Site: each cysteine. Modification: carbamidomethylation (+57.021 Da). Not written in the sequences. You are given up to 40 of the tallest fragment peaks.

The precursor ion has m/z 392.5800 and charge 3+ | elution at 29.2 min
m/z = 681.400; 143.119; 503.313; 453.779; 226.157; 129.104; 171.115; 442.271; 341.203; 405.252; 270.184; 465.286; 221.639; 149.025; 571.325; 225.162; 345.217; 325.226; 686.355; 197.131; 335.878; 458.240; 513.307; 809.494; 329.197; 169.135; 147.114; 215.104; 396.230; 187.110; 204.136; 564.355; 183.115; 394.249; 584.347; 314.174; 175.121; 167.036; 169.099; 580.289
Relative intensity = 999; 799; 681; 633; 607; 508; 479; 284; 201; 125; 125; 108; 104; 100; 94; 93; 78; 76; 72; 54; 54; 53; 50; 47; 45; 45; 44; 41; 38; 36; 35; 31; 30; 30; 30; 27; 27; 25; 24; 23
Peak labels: 681.400 [y7+], 143.119 [a2+], 503.313 [y10++], 453.779 [y9++], 226.157 [int(PK)], 129.104 [y1-H2O+], 171.115 [b2+], 442.271 [y4+], 341.203 [y7++], 405.252 [y8++], 270.184 [b3+], 465.286 [int(PKPAA)], 221.639 [y4++], 345.217 [y3+], 325.226 [int(VPK)], 197.131 [int(VP)], 335.878 [y10+++], 513.307 [y5+], 809.494 [y8+], 169.135 [int(VP-CO)], 147.114 [y1+], 394.249 [int(PKPA)], 584.347 [y6+], 169.099 [int(PA)]
First choice: GLVPKPAAPPTK, probability 0.99
Modified residues: none
Mass error: +9.2 ppm
Matched intensity: 89%
Protein match: Vasculin (GPBP1, Q86WP2)
Position in protein: 210-221
Measured neutral mass: 1174.718 Da
Order not shown by the fragments: G1-L2, P10-T11

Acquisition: Sample origin: Homo sapiens. The proteins had been digested by trypsin. Fragmentation method: HCD.